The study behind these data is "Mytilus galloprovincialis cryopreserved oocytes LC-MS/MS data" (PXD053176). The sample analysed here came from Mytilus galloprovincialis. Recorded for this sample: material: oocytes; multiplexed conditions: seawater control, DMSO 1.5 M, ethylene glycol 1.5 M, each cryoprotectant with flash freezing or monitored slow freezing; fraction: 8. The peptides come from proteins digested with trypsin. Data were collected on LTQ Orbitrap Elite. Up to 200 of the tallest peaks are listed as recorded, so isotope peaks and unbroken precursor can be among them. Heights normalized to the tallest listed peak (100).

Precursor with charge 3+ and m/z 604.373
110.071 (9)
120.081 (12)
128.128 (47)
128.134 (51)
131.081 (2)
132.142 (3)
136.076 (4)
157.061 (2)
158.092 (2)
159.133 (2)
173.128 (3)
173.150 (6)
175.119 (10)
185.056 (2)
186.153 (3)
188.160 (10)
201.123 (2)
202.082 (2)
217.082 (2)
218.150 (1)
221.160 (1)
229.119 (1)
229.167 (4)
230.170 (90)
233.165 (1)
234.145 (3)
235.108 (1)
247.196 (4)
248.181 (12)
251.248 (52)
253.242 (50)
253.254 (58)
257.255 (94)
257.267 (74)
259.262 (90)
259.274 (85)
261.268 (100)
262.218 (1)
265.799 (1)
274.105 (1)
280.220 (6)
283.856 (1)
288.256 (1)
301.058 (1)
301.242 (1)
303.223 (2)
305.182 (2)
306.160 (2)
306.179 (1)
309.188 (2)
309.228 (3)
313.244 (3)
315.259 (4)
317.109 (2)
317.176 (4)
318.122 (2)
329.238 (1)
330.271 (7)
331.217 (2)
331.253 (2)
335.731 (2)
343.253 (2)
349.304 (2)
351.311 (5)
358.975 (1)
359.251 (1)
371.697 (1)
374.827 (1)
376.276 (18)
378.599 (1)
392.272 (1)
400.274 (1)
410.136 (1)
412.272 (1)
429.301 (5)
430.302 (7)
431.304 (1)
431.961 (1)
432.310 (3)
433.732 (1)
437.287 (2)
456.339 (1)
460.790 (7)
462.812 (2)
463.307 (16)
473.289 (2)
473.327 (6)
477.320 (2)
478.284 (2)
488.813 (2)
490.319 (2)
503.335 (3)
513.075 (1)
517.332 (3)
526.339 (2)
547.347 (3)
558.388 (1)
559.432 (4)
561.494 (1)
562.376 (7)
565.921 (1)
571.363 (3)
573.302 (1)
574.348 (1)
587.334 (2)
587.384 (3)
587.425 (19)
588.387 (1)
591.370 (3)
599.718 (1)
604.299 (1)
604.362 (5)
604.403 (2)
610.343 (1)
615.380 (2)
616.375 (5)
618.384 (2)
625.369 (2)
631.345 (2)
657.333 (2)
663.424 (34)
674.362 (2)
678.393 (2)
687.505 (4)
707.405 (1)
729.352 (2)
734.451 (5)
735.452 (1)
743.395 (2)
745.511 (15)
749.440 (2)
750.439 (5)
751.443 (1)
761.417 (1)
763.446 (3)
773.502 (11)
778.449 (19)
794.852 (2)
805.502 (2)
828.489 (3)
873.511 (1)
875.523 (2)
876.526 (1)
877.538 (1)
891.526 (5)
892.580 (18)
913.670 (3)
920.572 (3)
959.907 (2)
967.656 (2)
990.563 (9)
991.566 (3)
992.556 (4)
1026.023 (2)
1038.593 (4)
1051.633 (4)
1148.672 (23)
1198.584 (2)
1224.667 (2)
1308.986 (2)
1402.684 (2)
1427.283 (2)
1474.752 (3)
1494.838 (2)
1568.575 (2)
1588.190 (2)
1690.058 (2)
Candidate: (tmt)-K(tmt)WFLN(deam)TVSK(tmt) (confidence 99%)
Modifications: a TMT 6/10/11-plex tag on the N-terminus, a TMT 6/10/11-plex tag on K1, deamidation on N5 and a TMT 6/10/11-plex tag on K9
Theoretical neutral mass: 1810.0961 Da
Species: Mytilus galloprovincialis
Precursor neutral mass: 1810.097 Da
Order taken from the database: none
Assigned peaks: y(1) 376.276; y(2) 463.307; y(3) 562.376; y(4) 663.424; y(5) 778.449; y(6) 891.526; y(7) 1038.593; y(8) 1224.667; b(1) 587.425; b(2) 773.502; b(3) 920.572; b(3)++ 460.790; b(4)++ 517.332; b(5) 1148.672; b(6)++ 625.369; y(1)-NH3 359.251; y(5)-NH3 761.417; y(6)-H2O 873.511; a(1) 559.432; a(2) 745.511; a(3) 892.580; Imm-F 120.081; cleaved tag 230.170; reporter 128.128; reporter 128.134